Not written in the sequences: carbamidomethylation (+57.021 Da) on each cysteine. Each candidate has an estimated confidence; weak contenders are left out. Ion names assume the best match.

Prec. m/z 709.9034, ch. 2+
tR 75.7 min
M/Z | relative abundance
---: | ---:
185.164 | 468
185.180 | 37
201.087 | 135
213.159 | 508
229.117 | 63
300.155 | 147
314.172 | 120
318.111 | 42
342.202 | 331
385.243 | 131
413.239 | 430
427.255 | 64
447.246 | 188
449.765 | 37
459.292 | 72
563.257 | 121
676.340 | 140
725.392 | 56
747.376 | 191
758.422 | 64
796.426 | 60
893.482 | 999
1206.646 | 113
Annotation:
459.292  y4
725.392  y6 +HE
796.426  y7 +A
893.482  y8 +P
447.246  y8++
1206.646  y11 +EAI
213.159  b2 +LV
342.202  b3 +E
413.239  b4 +A
185.164  a2
385.243  a4
201.087  int EA
229.117  int VE
300.155  int VEA
314.172  int EAI
563.257  int PAHEQ
676.340  int PAHEQL
First choice: LVEAIPAHEQLAK - toss-up; alternatively LVEALPAHEQLAK - toss-up
Mass alone cannot separate the I and L versions.

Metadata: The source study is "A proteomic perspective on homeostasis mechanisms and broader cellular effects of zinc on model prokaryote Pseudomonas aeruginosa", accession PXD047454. In terms of species, the sample is from Pseudomonas aeruginosa PAO1. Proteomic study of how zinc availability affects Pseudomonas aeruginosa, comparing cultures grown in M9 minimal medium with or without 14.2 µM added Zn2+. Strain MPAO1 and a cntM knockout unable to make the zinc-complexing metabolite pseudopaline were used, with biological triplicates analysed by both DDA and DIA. Sample details: material: cells; medium: M9 minimal medium; time: 16 h (mid-log phase). Protease used: trypsin. Which instrument? Q Exactive.